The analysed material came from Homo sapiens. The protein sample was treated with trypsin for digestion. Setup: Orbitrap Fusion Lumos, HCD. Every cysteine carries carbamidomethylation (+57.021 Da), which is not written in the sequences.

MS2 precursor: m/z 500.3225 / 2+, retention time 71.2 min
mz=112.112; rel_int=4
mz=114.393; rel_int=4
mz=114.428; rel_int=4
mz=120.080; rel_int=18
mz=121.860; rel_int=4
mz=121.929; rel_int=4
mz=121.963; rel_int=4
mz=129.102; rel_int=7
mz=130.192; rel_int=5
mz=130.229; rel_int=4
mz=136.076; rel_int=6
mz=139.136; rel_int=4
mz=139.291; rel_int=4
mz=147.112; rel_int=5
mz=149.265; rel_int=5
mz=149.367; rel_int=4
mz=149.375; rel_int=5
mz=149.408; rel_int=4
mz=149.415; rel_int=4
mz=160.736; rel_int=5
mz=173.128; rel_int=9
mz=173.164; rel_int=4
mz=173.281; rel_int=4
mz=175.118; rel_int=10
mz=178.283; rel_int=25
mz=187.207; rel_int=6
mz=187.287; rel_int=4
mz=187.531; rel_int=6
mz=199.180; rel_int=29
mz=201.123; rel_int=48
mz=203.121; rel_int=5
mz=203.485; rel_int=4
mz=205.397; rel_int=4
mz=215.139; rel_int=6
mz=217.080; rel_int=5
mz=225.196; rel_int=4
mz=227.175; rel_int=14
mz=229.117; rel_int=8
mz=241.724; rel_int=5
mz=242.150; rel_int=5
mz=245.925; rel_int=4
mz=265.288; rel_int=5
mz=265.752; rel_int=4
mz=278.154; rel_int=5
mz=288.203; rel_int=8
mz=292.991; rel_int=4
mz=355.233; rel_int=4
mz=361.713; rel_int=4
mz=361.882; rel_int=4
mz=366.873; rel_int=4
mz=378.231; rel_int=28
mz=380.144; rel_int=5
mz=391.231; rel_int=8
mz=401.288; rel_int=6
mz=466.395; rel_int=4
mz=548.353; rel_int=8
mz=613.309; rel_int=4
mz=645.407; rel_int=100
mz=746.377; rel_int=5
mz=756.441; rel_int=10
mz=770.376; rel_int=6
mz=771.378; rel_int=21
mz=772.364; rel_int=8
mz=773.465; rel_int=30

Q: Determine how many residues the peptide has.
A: 8 residues long.

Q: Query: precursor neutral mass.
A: Using (m/z − 1.00728) × 2, the mass is 998.630 Da.

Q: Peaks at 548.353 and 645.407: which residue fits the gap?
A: With a residue mass of 97.053, proline (P) matches the gap of 97.054.

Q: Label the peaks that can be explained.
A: 175.118 (y1 +R), 288.203 (y2 +L), 401.288 (y3 +L), 548.353 (y4 +F), 645.407 (y5 +P), 773.465 (y6 +Q), 227.175 (b2 +LL), 355.233 (b3 +Q), 756.441 (y6-17), 199.180 (a2), 120.080 (imm(F))

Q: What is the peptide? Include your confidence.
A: LLQPFLLR
Estimated probability: 0.99